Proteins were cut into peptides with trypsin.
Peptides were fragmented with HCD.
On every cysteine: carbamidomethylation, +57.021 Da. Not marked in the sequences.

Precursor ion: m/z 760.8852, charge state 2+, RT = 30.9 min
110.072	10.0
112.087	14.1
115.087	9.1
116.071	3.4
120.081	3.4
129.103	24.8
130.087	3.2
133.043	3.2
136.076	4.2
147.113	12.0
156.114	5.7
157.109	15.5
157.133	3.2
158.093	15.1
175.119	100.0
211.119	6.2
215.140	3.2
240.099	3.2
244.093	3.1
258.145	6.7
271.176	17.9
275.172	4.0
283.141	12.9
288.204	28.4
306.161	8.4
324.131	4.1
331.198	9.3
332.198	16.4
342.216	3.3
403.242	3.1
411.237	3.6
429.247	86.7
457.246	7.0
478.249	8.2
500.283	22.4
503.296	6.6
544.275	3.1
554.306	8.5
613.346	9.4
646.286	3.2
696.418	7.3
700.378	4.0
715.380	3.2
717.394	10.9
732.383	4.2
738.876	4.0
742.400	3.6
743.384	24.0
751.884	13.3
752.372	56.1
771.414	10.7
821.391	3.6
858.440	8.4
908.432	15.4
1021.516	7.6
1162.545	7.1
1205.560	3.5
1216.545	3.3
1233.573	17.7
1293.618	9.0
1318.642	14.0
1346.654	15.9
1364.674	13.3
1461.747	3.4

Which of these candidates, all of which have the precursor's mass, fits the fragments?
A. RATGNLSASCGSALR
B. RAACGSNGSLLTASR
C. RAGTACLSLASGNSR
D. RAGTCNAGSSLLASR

A
Matching b and y ions: 15 for A, 5 for B, 5 for C and 4 for D.

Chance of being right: 0.99
Identified fragments:
- immonium R-NH3, 112.087
- immonium C(cam), 133.043
- y1-H2O, 157.109
- y1-NH3, 158.093
- y1, 175.119
- b2-NH3, 211.119
- y2-NH3, 271.176
- y2, 288.204
- y3-NH3, 342.216
- y4-NH3, 429.247
- y5, 503.296
- b6, 613.346
- b7, 700.378
- prec-H2O++, 751.884
- prec-NH3++, 752.372
- b8, 771.414
- y8, 821.391
- b9, 858.440
- y9, 908.432
- y10, 1021.516
- b12, 1162.545
- b13-NH3, 1216.545
- b13, 1233.573
- y13, 1293.618
- b14, 1346.654
- y14, 1364.674